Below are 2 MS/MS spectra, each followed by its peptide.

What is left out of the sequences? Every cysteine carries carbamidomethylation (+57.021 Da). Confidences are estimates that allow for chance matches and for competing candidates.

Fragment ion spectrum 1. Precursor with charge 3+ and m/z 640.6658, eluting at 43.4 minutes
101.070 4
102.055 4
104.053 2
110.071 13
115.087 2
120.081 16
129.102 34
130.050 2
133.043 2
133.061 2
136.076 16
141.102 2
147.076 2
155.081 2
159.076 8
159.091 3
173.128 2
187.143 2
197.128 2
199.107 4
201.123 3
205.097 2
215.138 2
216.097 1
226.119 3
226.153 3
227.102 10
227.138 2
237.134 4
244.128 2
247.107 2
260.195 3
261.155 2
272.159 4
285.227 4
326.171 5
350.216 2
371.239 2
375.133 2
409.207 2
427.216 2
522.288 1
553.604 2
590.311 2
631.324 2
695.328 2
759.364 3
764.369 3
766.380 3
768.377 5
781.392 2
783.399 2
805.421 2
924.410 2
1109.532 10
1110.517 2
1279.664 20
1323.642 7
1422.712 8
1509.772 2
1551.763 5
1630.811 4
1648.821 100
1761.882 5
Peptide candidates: {"TGLPEVTIGKCSSNTDKI": 0.99}
Ions assigned: [(102.055, "imm. E"), (133.043, "imm. C(cam)"), (159.076, "b2"), (173.128, "internal VT-CO"), (187.143, "internal TI-CO"), (197.128, "internal TI-H2O"), (199.107, "internal PE-CO"), (201.123, "internal VT"), (215.138, "internal TI"), (216.097, "internal NT"), (227.102, "internal PE"), (244.128, "internal DK"), (260.195, "y2"), (272.159, "b3"), (326.171, "internal PEV"), (427.216, "internal PEVT"), (590.311, "y5"), (764.369, "y7"), (924.410, "y8"), (1109.532, "y10"), (1323.642, "y12"), (1422.712, "y13"), (1551.763, "y14"), (1630.811, "y15-H2O"), (1648.821, "y15"), (1761.882, "y16")]

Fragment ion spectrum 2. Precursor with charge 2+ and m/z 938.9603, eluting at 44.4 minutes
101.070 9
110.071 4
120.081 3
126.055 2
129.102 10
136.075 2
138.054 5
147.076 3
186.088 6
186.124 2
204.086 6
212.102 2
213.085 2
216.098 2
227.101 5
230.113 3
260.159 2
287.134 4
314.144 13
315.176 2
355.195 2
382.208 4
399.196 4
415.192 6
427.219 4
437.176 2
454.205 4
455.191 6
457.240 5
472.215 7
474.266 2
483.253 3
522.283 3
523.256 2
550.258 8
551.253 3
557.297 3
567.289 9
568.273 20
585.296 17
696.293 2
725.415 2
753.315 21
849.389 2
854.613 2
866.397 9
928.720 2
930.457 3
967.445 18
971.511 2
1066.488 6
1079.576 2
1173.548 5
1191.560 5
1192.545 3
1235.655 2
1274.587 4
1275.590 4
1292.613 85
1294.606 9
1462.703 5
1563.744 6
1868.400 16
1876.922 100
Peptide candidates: {"NAQTGLPEVTIGKCSSNT": 0.99}
Ions assigned: [(101.070, "imm. Q"), (186.088, "b2"), (186.124, "internal GK"), (212.102, "internal QT-H2O"), (216.098, "y2-H2O"), (227.101, "internal PE"), (230.113, "internal QT"), (287.134, "internal QTG"), (314.144, "b3"), (415.192, "b4"), (427.219, "internal PEVT"), (454.205, "b5-H2O"), (455.191, "b5-NH3"), (472.215, "b5"), (557.297, "a6"), (567.289, "b6-H2O"), (568.273, "b6-NH3"), (585.296, "b6"), (696.293, "y6"), (753.315, "y7"), (866.397, "y8"), (967.445, "y9"), (1274.587, "y12-H2O"), (1275.590, "y12-NH3"), (1292.613, "y12"), (1462.703, "y14"), (1563.744, "y15")]

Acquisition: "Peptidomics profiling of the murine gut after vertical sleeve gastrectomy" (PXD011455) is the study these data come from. Sampled organism(s): Mus musculus. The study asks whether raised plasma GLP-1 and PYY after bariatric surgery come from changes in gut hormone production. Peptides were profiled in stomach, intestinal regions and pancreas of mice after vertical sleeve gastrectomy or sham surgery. Sample conditions: extract: 80% acetonitrile supernatant, HLB solid phase extraction, reduced and alkylated peptides. The spectra come from peptides that were not subjected to protease digestion. The peptides were measured on Q Exactive.